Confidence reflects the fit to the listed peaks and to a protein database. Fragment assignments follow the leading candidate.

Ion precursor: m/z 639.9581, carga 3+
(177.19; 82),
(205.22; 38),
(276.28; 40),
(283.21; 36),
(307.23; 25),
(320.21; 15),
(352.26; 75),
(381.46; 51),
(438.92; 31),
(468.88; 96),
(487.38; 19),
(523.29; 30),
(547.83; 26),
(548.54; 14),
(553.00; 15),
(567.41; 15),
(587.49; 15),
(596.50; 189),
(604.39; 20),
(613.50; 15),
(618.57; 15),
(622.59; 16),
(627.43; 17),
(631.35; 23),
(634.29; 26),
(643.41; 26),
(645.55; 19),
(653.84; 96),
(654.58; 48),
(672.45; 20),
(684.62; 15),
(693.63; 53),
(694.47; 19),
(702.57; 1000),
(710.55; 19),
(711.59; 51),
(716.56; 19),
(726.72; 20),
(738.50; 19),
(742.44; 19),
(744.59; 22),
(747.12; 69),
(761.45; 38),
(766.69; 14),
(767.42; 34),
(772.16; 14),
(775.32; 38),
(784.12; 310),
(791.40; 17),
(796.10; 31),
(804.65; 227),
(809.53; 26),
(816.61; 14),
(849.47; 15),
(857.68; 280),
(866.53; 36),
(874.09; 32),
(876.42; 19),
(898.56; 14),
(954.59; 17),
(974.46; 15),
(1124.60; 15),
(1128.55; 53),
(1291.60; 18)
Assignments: 177.19 -> a2, 205.22 -> b2, 276.28 -> y2, 352.26 -> b3, 381.46 -> y6^2, 438.92 -> y7^2, 468.88 -> y12^3, 523.29 -> y13^3, 596.50 -> y10^2, 634.29 -> p-H2O^3, 653.84 -> y11^2, 693.63 -> y12-H2O^2, 702.57 -> y12^2, 744.59 -> y6-NH3, 761.45 -> y6, 784.12 -> y13^2, 857.68 -> y14^2
Candidates: {"GFFYPDSLDDERAETR": "99%"}
Monoisotopic mass: 1916.8541 Da; Matched intensity: 65%; Backbone bonds with an ion: 8 of 15; Observed mass: 1916.852 Da

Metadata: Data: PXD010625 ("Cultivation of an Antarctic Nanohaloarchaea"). Experimental condition: run type: fraction series; organism: Candidatus Nanohaloarchaeum antarcticus with Halorubrum lacusprofundi (enrichment co-culture); material: cells (whole cell protein extract); extract: SDS-PAGE gel slice, in-gel trypsin digest; fraction: gel slice 52-95 kDa. The protease used was trypsin. Note that the instrument was Orbitrap Fusion Lumos. Expect fragment mass errors of up to 0.5 m/z.